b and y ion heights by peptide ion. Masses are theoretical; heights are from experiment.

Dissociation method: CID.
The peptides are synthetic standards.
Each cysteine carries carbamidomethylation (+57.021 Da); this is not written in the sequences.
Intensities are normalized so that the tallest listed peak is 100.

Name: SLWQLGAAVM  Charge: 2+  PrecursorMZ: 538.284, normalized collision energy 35
201.123	6	b2
249.127	15	y2
320.164	25	y3
387.203	4	b3
391.201	15	y4
448.222	100	y5
515.261	31	b4
561.307	40	y6
628.345	87	b5
685.367	10	b6
689.365	12	y7
756.404	46	b7
827.441	29	b8
875.444	2	y8
926.509	50	b9

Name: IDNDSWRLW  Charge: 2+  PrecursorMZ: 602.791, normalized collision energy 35
205.097	44	y1
229.118	25	b2
318.181	42	y2
343.161	9	b3
431.714	1	y6²⁺
444.204	10	b7²⁺
458.188	30	b4
474.282	72	y3
488.735	18	y7²⁺
500.746	21	b8²⁺
545.220	15	b5
546.249	10	y8²⁺
660.362	58	y4
731.299	10	b6
747.394	66	y5
862.421	29	y6
887.401	57	b7
976.464	61	y7
1000.485	100	b8
1091.490	19	y8

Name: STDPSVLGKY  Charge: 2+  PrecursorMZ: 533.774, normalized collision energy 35
182.081	13	y1
189.087	18	b2
304.114	22	b3
310.176	10	y2
367.198	51	y3
382.221	10	y7²⁺
401.167	2	b4
439.735	28	y8²⁺
443.237	3	b9²⁺
480.282	52	y4
488.199	3	b5
490.258	3	y9²⁺
579.350	6	y5
587.267	38	b6
666.382	5	y6
700.351	44	b7
757.373	11	b8
763.435	100	y7
878.462	78	y8
885.468	28	b9

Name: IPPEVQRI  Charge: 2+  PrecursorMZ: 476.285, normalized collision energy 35
211.144	14	b2
371.216	19	y6²⁺
410.737	2	b7²⁺
416.262	1	y3
419.743	100	y7²⁺
515.330	2	y4
741.425	61	y6

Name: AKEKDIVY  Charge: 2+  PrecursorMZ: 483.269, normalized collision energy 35
182.081	46	y1
200.139	10	b2
229.142	3	b4²⁺
281.150	13	y2
329.182	6	b3
343.198	2	b6²⁺
383.703	6	y6²⁺
392.732	86	b7²⁺
394.234	4	y3
447.750	8	y7²⁺
457.277	6	b4
572.304	11	b5
637.356	6	y5
685.388	21	b6
766.398	37	y6
784.456	100	b7

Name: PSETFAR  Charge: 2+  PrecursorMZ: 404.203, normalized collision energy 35
175.119	9	y1
185.092	27	b2
246.156	7	y2
247.640	1	y4²⁺
314.135	13	b3
355.677	2	y6²⁺
393.224	22	y3
415.182	4	b4
494.272	54	y4
562.251	2	b5
623.315	100	y5
633.288	3	b6
710.347	98	y6

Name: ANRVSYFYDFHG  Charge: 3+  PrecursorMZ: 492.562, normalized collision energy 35
213.098	2	y2
264.648	2	b5²⁺
319.632	29	y5²⁺
342.188	4	b3
346.180	10	b6²⁺
360.167	12	y3
393.166	48	y6²⁺
419.714	44	b7²⁺
441.257	6	b4
474.698	14	y7²⁺
475.194	53	y4
501.246	2	b8²⁺
518.214	2	y8²⁺
528.289	14	b5
558.759	10	b9²⁺
638.257	100	y5
645.799	6	y10²⁺
691.352	38	b6
702.820	2	y11²⁺
785.325	27	y6
838.421	16	b7
948.389	4	y7

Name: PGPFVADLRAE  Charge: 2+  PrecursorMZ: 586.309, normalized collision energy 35
219.098	2	y2
252.134	2	b3
302.158	2	y5²⁺
375.199	8	y3
399.203	18	b4
460.745	3	y8²⁺
477.264	15	b9²⁺
488.283	75	y4
498.271	45	b5
509.272	100	y9²⁺
512.782	9	b10²⁺
537.783	15	y10²⁺
569.308	26	b6
603.310	24	y5
674.347	88	y6
684.335	47	b7
773.415	44	y7
797.419	2	b8
920.484	9	y8
953.520	2	b9
1017.536	16	y9
1024.557	2	b10
1074.558	10	y10

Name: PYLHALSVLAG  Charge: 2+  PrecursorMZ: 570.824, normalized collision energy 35
260.160	7	y3
261.123	2	b2
348.197	1	b6²⁺
359.229	2	y4
374.207	1	b3
391.713	3	b7²⁺
440.766	2	y9²⁺
441.248	20	b8²⁺
446.261	10	y5
497.790	98	b9²⁺
511.266	5	b4
533.308	100	b10²⁺
559.345	2	y6
582.303	5	b5
630.382	2	y7
695.388	32	b6
767.441	2	y8
782.420	8	b7
880.525	2	y9
881.488	30	b8
994.572	24	b9